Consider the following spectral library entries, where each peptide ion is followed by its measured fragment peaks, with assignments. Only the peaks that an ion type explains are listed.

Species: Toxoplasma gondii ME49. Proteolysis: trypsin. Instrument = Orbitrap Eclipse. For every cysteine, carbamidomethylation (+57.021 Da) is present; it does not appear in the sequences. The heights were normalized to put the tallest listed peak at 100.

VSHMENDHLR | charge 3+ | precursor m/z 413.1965
86.096|27 "Imm-L/I"
104.052|10 "Imm-M"
110.071|100 "Imm-H"
159.112|12 "a2"
175.119|35 "y1"
213.135|18 "y3²⁺"
288.203|33 "y2"
351.164|43 "y8³⁺"
366.177|8 "internal DHL"
380.175|18 "y9³⁺"
383.184|8 "y6-H2O²⁺"
425.263|43 "y3"
457.712|15 "y7²⁺"
569.758|11 "y9²⁺"
654.333|16 "y5"
783.378|42 "y6"
914.418|45 "y7"
Chance of being right: 99%

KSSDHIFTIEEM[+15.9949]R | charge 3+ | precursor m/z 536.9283
110.071|23 "Imm-H"
120.080|33 "Imm-F"
175.118|9 "y1"
249.124|5 "internal FT"
258.155|11 "y2-CH4SO"
269.616|11 "b5-NH3²⁺"
278.129|27 "b5²⁺"
322.152|7 "y2"
326.158|6 "b6-NH3²⁺"
334.671|19 "b6²⁺"
340.124|7 "internal SDH"
387.196|8 "y3-CH4SO"
401.165|7 "b4-NH3"
408.205|10 "b7²⁺"
418.194|9 "b4"
427.156|18 "internal SSDH"
449.724|18 "b8-H2O²⁺"
451.195|10 "y3"
458.733|6 "b8²⁺"
516.241|35 "y4-CH4SO"
527.769|6 "y8²⁺"
531.252|6 "precursor-NH3³⁺"
555.252|100 "b5"
580.238|39 "y4"
629.324|25 "y5-CH4SO"
640.342|8 "a6"
650.327|6 "b6-H2O"
651.310|7 "b6-NH3"
668.336|30 "b6"
693.322|38 "y5"
708.841|22 "y12-CH4SO²⁺"
730.372|72 "y6-CH4SO"
731.835|10 "y12-H2O²⁺"
740.839|22 "y12²⁺"
794.370|59 "y6"
815.409|10 "b7"
877.440|91 "y7-CH4SO"
898.435|12 "b8-H2O"
916.446|12 "b8"
923.427|7 "y7-H2O"
941.438|61 "y7"
990.523|8 "y8-CH4SO"
1054.528|9 "y8"
Chance of being right: 99%

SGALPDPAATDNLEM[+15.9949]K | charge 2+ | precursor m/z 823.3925
129.102|19 "y1-H2O"
141.103|9 "internal PA-CO"
145.061|15 "b2"
147.113|11 "y1"
169.097|11 "internal PA"
213.087|17 "internal PD"
216.098|100 "b3"
294.147|10 "y2"
521.268|13 "y10-CH4SO²⁺"
553.264|43 "y10²⁺"
650.310|23 "y5"
659.302|18 "y12²⁺"
866.398|17 "y7"
937.426|19 "y8"
1008.475|16 "y9"
1041.523|47 "y10-CH4SO"
1105.524|59 "y10"
1253.608|53 "y12-CH4SO"
1317.601|75 "y12"
Chance of being right: 99%

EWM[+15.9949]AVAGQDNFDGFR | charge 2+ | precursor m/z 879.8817
120.080|19 "Imm-F"
175.119|11 "y1"
298.118|9 "b2-H2O"
316.132|7 "b2"
318.149|9 "internal M[+15.9949]AV"
379.209|41 "y3"
445.156|66 "b3-H2O"
463.167|14 "b3"
516.193|20 "b4-H2O"
534.207|8 "b4"
755.348|26 "y6"
870.375|11 "y7"
1055.458|63 "y9"
1109.473|10 "y10-NH3"
1126.499|100 "y10"
1225.565|24 "y11"
1296.596|32 "y12"
Chance of being right: 99%

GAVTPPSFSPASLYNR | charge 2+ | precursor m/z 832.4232
101.071|2 "a2"
120.080|5 "Imm-F"
129.065|2 "b2"
136.076|3 "Imm-Y"
157.097|2 "internal PS-CO"
171.112|2 "internal AV"
175.119|5 "y1"
183.113|3 "internal VT-H2O"
185.092|3 "internal PS"
195.112|2 "internal PP"
201.123|7 "internal VT"
228.134|10 "b3"
289.162|2 "y2"
329.184|6 "b4"
619.812|9 "y11²⁺"
659.322|3 "y12-H2O²⁺"
668.338|100 "y12²⁺"
820.431|17 "y7"
907.457|11 "y8"
1054.537|9 "y9"
1141.559|10 "y10"
1238.613|28 "y11"
1335.664|53 "y12"
Chance of being right: 99%